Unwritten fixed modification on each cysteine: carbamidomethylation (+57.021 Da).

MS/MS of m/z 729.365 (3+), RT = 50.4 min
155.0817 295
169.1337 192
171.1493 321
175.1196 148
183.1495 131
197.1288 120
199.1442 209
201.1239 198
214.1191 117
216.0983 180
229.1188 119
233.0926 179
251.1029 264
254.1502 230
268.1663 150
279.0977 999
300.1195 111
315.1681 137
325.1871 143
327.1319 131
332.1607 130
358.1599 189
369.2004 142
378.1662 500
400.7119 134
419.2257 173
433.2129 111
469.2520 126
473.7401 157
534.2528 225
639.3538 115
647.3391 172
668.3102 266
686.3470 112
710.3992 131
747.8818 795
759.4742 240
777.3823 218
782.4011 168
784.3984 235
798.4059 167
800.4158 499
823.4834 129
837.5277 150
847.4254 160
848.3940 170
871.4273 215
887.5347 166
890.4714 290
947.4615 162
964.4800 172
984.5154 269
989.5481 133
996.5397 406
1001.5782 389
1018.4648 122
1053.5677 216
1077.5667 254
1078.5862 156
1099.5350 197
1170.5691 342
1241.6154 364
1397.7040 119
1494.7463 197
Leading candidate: YDVVNTPGVAADLSHIDSNAK
Posterior probability: 0.99
Modified residues: none; Formula: C94H148N26O34; Monoisotopic mass: 2185.0651 Da; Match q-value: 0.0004; Neutral mass: 2185.073 Da; Residues the ladder does not order: Y1-D2, V4-N5, G8-V9, S18-K21
Peak labels: {"y(2)-NH3": 201.12, "a(2)": 251.10, "internal-PGV": 254.15, "b(2)": 279.10, "y(3)-NH3": 315.17, "internal-PGVA": 325.19, "b(3)": 378.17, "y(4)": 419.23, "y(5)": 534.25, "y(6)": 647.34, "y(15)(2+)": 747.88, "y(7)": 784.40, "y(16)(2+)": 798.41, "y(8)": 871.43, "y(9)": 984.52, "y(10)": 1099.54, "y(11)": 1170.57, "y(12)": 1241.62, "y(14)": 1397.70, "y(15)": 1494.75}

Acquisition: Protease: trypsin. Note that fragmentation was by HCD.